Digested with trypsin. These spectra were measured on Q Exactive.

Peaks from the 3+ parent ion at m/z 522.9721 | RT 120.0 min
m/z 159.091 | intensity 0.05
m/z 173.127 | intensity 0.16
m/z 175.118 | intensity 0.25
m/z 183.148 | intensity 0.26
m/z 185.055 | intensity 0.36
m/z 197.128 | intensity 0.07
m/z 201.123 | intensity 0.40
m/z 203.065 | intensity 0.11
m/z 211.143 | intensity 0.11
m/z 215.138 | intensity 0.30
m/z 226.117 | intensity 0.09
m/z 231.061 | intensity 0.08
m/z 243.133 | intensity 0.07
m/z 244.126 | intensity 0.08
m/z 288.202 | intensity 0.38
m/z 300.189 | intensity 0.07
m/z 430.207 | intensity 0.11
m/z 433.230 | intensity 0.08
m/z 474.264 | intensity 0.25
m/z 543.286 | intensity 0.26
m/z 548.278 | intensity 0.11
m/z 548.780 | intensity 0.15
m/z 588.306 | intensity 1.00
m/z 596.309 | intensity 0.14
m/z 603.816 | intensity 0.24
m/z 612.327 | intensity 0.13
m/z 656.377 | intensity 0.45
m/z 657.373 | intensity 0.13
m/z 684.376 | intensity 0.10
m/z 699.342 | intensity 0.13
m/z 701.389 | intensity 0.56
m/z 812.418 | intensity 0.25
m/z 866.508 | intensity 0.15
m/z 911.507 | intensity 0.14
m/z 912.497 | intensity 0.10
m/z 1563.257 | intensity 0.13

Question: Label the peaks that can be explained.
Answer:
  159.091 immonium W
  175.118 y1
  183.148 internal LP-CO
  211.143 internal LP
  215.138 internal EI-CO
  226.117 b2-H2O
  243.133 internal EI
  244.126 b2
  288.202 y2
  430.207 b3
  474.264 y4
  543.286 b4
  588.306 y5
  656.377 b5
  701.389 y6
  866.508 b7

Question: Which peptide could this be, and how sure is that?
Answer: DKWLLPLLNGEIR (prob. 99%)